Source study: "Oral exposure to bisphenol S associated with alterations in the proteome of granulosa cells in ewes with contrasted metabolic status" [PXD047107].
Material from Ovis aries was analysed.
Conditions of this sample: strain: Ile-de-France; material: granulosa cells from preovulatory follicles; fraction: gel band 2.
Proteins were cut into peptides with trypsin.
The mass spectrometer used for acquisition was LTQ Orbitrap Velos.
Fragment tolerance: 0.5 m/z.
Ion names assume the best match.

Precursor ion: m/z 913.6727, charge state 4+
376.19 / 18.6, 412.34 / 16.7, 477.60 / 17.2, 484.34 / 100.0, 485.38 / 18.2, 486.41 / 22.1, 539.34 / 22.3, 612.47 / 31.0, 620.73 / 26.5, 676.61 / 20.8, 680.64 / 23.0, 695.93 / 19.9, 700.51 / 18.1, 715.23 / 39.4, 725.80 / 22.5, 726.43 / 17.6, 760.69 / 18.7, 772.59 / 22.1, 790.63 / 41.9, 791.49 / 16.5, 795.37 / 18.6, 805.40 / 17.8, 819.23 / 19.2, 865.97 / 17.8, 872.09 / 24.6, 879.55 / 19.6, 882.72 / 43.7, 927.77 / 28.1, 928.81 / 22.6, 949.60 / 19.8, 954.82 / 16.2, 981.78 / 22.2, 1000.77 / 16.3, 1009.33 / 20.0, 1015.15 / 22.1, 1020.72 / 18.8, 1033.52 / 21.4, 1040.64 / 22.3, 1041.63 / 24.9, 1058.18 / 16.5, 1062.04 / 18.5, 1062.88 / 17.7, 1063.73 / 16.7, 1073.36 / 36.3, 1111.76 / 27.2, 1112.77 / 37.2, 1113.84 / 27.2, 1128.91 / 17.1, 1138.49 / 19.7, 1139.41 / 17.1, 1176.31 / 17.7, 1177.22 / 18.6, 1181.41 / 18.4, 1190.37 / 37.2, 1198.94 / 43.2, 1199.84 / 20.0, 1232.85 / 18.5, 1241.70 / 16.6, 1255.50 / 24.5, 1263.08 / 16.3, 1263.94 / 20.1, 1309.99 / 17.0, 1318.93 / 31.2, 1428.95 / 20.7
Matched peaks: y3 376.19, y4 539.34, y6 790.63, y8 1040.64, y9 1111.76, y11(2+) 700.51, y18(2+) 1112.77, y20(2+) 1198.94, y21(2+) 1263.08, b4 484.34, b5 612.47, b6 726.43, b12(2+) 715.23, b15(2+) 882.72, b4 iso1 485.38, y6 iso1 791.49
Suggested sequence: LRVDKNSWQEGDTYAC[Carbamidomethyl]VVMHEALHNHYTQK, carrying a sodium ion in place of a proton (+21.982 Da) at an undetermined site
Confidence: high
Also possible: none
Observed mass: 3650.662 Da